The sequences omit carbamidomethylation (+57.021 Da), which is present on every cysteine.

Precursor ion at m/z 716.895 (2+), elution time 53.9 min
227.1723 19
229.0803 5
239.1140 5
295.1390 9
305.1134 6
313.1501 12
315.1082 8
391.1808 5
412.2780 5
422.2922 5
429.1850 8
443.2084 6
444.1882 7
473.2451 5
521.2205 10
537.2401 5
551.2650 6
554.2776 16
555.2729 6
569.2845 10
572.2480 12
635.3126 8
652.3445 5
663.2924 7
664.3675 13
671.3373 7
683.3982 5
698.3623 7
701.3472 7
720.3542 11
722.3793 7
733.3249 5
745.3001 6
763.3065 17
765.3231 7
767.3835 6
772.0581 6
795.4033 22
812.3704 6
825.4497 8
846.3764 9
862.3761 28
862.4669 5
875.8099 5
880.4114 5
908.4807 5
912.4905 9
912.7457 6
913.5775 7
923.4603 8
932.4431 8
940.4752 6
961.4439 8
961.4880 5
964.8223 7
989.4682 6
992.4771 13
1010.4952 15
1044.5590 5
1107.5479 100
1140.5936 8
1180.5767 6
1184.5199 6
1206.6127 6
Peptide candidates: {"LLVPSQMGFDVVK": "99%"}
Modifications: none
Chemical formula: C66H109N15O18S
Theoretical neutral mass: 1431.7796 Da
Share of listed intensity explained: 39%
Observed mass: 1431.775 Da
Order taken from the database: G8-K13
Assignments: b2 227.1723, PSQ-H2O internal 295.1390, PSQ internal 313.1501, PSQM internal 444.1882, y10++ 554.2776, y6 664.3675, y7 795.4033, y8 923.4603, y9-H2O 992.4771, y9 1010.4952, y10 1107.5479, y11 1206.6127

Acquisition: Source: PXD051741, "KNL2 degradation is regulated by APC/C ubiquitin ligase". Taxon: Arabidopsis thaliana. Recorded for this sample: extract: IgG bead affinity purification, in-gel tryptic digest. Proteins were proteolysed with trypsin. Instrument used: maXis.